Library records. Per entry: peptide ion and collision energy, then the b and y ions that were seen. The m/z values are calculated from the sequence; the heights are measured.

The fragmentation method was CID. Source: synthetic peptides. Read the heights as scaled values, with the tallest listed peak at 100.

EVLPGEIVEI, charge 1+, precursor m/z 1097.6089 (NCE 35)
342.2024 2 b3
439.2551 1 b4
496.2766 12 b5
625.3192 26 b6
738.4033 26 b7
756.4138 100 y7
837.4716 35 b8
869.4979 33 y8
966.5142 59 b9

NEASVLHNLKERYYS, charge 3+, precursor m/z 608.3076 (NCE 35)
244.0928 6 b2
315.1299 4 b3
536.7747 4 y8^2+
588.2776 4 y4
661.8462 9 y10^2+
711.3804 11 y11^2+
717.3203 2 y5
754.8964 44 y12^2+
790.4150 100 y13^2+
845.4152 1 y6
854.9363 2 y14^2+

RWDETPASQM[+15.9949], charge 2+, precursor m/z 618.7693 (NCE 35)
294.1118 8 y2
343.1877 2 b2
381.1439 18 y3
428.7010 2 b7^2+
452.1810 3 y4
458.2146 4 b3
472.2170 2 b8^2+
536.2463 2 b9^2+
549.2337 96 y5
587.2573 27 b4
650.2814 14 y6
688.3049 100 b5
779.3240 2 y7
785.3577 2 b6
856.3948 34 b7
894.3510 2 y8
943.4268 18 b8
1071.4854 24 b9